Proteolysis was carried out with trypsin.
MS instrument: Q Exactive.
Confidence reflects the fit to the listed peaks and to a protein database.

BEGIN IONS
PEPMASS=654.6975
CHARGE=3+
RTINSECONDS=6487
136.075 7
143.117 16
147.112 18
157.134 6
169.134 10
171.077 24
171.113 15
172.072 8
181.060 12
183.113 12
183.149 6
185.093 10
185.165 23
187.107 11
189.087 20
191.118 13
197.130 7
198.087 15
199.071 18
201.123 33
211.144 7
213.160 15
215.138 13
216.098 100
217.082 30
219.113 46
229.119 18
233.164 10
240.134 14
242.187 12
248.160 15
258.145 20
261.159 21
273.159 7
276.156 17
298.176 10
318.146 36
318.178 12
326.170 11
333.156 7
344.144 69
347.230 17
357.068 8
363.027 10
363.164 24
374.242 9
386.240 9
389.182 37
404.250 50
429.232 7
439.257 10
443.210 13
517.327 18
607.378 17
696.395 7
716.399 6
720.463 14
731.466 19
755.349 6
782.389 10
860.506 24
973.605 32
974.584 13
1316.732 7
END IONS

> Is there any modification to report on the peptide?
No, nothing to report.

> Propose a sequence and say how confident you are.
TNFAVLDDIIETLIKEK
Confidence in the match: secure, 99%

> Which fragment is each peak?
mz,ion
147.112,y1
198.087,b2-H2O
199.071,b2-NH3
216.098,b2
258.145,y2-H2O
276.156,y2
318.178,internal FAV
333.156,internal NFA
344.144,internal LDD
363.164,b3
386.240,y3-H2O
404.250,y3
443.210,internal VLDD
517.327,y4
731.466,y6
860.506,y7
1316.732,y11

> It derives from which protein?
7-carboxy-7-deazaguanine synthase (queE, A0A0B6AQE9), residues 137 to 153.

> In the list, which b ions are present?
b2 and b3.